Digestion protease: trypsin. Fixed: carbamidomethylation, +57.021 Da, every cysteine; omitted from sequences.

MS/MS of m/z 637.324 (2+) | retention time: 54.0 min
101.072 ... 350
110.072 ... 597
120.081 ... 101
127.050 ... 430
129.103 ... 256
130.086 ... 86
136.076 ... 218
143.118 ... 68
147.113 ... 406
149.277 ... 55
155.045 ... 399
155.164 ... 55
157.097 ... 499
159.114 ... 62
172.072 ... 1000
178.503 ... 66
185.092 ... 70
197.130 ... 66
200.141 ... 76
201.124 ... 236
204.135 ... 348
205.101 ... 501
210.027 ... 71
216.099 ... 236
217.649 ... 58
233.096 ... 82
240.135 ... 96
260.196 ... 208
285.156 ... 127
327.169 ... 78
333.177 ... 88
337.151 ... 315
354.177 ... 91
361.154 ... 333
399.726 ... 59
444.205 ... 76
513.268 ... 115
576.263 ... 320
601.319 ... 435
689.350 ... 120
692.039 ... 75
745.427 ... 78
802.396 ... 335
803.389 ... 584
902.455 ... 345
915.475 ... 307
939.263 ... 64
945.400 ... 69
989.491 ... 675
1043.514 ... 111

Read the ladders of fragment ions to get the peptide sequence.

The neutral mass of the precursor (m/z 637.324, 2+) is 1272.633 Da.

Start at 19.018 (water plus a proton) and follow the y series from the C-terminus:
y1 147.113: +128.095 = K
y2 204.135: +57.022 = G
y3 333.177: +129.042 = E
y5 576.263: +243.086 = a gap, perhaps D + Q, or E + N, or G + W
y6 689.350: +113.087 = L/I
y7 803.389: +114.039 = N
y8 902.455: +99.066 = V
y9 989.491: +87.036 = S
From the last y ion up to MH+: 284.15 = a gap, perhaps Q + R

b series, N-terminal end first, starting from the mass of a proton (1.007):
b2 172.072: +171.065 = a gap, perhaps G + N
b3 285.156: +113.084 = L/I

So far the sequence reads [gap 171.065]LSVNL[gap 243.086]EGK, with masses in place of the unread parts. Each L may be isoleucine.

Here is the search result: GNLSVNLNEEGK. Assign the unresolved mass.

171.065: GN, 171.064 by calculation
243.086: NE, 243.086 by calculation
Total: 1272.631 Da calculated, 1272.633 Da from the precursor.

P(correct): 99%
Assigned peaks: 129.103 is y1-H2O | 130.086 is y1-NH3 | 147.113 is y1 | 155.045 is b2-NH3 | 172.072 is b2 | 201.124 is LS internal | 204.135 is y2 | 285.156 is b3 | 333.177 is y3 | 354.177 is b4-H2O | 444.205 is y4-H2O | 576.263 is y5 | 689.350 is y6 | 803.389 is y7 | 902.455 is y8 | 989.491 is y9